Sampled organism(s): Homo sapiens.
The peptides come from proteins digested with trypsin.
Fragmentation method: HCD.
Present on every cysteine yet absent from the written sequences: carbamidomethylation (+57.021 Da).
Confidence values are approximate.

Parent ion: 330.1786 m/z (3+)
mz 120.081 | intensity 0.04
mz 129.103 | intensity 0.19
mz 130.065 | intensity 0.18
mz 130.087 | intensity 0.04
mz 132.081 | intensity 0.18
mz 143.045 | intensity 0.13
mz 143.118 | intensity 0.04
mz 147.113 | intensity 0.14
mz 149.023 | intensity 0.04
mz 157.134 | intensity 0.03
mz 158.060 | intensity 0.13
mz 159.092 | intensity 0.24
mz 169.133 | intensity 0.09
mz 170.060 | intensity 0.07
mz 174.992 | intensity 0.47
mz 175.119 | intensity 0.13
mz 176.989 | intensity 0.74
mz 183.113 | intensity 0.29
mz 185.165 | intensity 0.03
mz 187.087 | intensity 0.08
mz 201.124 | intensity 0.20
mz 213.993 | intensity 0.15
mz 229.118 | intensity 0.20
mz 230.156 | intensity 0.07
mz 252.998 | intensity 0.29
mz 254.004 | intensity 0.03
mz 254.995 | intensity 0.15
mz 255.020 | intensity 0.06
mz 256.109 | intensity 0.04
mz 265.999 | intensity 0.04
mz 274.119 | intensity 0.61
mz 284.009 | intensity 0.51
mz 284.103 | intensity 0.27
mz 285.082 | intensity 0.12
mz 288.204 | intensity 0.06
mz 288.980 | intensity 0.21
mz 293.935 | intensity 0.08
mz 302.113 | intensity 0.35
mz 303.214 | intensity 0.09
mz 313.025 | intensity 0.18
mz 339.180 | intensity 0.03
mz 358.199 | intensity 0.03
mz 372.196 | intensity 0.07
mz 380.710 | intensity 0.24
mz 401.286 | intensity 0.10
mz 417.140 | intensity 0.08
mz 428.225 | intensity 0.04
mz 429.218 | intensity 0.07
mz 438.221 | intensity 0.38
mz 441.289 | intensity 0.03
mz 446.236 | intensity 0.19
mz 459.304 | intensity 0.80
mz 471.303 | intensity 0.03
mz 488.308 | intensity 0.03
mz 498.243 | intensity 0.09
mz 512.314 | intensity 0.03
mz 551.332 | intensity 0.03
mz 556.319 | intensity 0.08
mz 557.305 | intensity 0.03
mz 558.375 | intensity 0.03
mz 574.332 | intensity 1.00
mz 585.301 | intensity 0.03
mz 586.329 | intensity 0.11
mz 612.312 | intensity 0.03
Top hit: LDWDGVRK (almost certain)
Modifications: none | Precursor mass error: +0.2 ppm | Backbone bonds with an ion: 6 of 7 | Protein: Lysophosphatidylcholine acyltransferase 2 (LPCAT2, Q7L5N7) | Location: 355-362 | Species: Homo sapiens | Measured neutral mass: 987.514 Da
Interpreted peaks: y5 574.332; y4 459.304; y7^2+ 438.221; W immonium 159.092; y6^2+ 380.710; b2 229.118; a2 201.124; y1-H2O 129.103; y1 147.113; y2 303.214; DWD internal 417.140; y5-H2O 556.319; y7-H2O^2+ 429.218; y4^2+ 230.156; y6-NH3^2+ 372.196; y1-NH3 130.087; DGVR internal 428.225; y5-NH3 557.305